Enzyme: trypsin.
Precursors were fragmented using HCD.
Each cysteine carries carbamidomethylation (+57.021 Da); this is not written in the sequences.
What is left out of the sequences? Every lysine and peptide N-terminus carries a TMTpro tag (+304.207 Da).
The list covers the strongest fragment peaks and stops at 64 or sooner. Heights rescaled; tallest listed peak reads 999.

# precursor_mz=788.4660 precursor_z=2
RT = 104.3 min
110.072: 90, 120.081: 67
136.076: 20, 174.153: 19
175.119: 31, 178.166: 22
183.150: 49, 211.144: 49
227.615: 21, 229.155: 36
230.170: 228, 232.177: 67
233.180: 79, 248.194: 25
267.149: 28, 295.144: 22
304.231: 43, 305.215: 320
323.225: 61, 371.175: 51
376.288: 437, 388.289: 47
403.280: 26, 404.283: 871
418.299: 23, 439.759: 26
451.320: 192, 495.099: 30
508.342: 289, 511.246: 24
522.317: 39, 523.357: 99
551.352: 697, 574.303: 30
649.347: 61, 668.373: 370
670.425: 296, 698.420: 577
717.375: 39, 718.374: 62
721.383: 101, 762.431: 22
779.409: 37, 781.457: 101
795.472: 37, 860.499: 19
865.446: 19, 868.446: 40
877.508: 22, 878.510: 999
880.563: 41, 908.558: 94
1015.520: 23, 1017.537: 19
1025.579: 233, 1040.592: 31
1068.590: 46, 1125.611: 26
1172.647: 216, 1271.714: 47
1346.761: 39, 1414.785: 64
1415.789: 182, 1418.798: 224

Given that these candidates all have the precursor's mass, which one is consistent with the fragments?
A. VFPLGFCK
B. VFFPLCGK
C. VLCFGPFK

(B)
Matches (b and y ions) = 6 for A, 15 for B and 4 for C.

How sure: secure
Fragment ions:
* 120.08 = immonium F
* 183.15 = internal PL-CO
* 211.14 = internal PL
* 267.15 = internal FF-CO
* 295.14 = internal FF
* 305.22 = whole tag
* 371.18 = internal PLC
* 376.29 = a1
* 404.28 = b1
* 439.76 = y5(2+)
* 451.32 = y1
* 508.34 = y2
* 523.36 = a2
* 551.35 = b2
* 668.37 = y3
* 670.43 = a3
* 698.42 = b3
* 781.46 = y4
* 795.47 = b4
* 878.51 = y5
* 880.56 = a5
* 908.56 = b5
* 1025.58 = y6
* 1040.59 = a6
* 1068.59 = b6
* 1125.61 = b7
* 1172.65 = y7